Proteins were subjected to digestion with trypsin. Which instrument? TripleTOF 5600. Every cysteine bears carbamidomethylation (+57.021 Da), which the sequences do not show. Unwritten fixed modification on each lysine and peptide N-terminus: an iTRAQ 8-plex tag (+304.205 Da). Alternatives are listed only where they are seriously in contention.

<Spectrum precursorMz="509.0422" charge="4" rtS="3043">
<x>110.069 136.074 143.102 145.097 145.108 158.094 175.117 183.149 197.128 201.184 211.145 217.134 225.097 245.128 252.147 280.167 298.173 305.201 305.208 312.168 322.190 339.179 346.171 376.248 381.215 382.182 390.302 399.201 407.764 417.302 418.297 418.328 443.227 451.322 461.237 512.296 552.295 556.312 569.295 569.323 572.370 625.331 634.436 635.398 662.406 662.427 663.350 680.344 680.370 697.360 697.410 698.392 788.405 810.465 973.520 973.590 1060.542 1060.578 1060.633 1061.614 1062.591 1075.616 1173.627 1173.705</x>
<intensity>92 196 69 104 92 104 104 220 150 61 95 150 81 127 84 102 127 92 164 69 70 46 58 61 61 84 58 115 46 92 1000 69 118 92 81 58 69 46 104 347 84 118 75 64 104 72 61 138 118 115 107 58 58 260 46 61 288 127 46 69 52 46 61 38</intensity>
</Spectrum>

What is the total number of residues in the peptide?
15 residues.

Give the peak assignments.
110.069 → imm(H)
136.074 → imm(Y)
158.094 → y1-17
175.117 → y1
183.149 → PL-28 internal
211.145 → PL internal
217.134 → PF-28 internal
225.097 → SH internal
245.128 → PF internal
280.167 → PLS-18 internal
298.173 → PLS internal
382.182 → y3-17
390.302 → a1
418.297 → b1
443.227 → PFTP internal
461.237 → PLSY internal
512.296 → y4
552.295 → y5-17
556.312 → PFTPL internal
569.323 → y5
662.427 → b3
680.344 → y6-17
697.360 → y6
810.465 → y7
973.520 → y8
973.590 → b6
1060.542 → y9
1060.633 → b7
1173.627 → y10

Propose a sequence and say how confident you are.
LPFTPLSYIQGLSHR
ID confidence: near certain

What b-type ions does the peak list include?
b1, b3, b6 and b7.

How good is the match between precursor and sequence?
A theoretical m/z of 509.0426 puts the error at -0.8 ppm.